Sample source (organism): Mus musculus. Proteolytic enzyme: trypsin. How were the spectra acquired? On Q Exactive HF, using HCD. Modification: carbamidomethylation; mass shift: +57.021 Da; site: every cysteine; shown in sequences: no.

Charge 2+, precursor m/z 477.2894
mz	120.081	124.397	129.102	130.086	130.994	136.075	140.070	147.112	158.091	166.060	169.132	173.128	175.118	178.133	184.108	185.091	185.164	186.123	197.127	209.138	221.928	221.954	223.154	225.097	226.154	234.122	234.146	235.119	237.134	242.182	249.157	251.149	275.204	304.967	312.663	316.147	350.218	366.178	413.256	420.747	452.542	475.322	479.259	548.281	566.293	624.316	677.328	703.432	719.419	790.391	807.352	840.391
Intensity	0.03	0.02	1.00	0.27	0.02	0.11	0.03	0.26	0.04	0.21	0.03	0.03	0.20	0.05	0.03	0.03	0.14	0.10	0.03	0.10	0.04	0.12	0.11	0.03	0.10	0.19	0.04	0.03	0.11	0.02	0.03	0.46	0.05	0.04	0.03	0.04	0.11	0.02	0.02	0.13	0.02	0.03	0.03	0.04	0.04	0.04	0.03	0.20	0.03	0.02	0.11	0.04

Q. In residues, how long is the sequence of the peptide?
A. It has 8 residues.

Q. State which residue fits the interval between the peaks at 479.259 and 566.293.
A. Between the peaks lies a gap of 87.034, matching serine (S), for which the residue mass is 87.032.

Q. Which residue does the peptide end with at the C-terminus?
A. Lysine (K).

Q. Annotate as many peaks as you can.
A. 147.112: y1+; 275.204: y2+; 475.322: y4+; 703.432: y6+; 420.747: y7++; 251.149: b2+; 350.218: b3+; 479.259: b4+; 566.293: b5+; 129.102: y1-H2O+; 130.086: y1-NH3+; 548.281: b5-H2O+; 223.154: a2+; 316.147: int VES; 366.178: int HVE

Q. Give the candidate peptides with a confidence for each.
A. LHVESLKK (confident, 99%)

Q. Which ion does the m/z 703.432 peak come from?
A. Identity of m/z 703.432: y6+ - the last 6 residues (VESLKK), charge 1+.

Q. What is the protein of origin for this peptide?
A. Separin (Espl1, P60330), residues 504 to 511.

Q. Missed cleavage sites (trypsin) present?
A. The sequence shows 1: after K7.

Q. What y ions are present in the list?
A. y1, y2, y4, y6 and y7.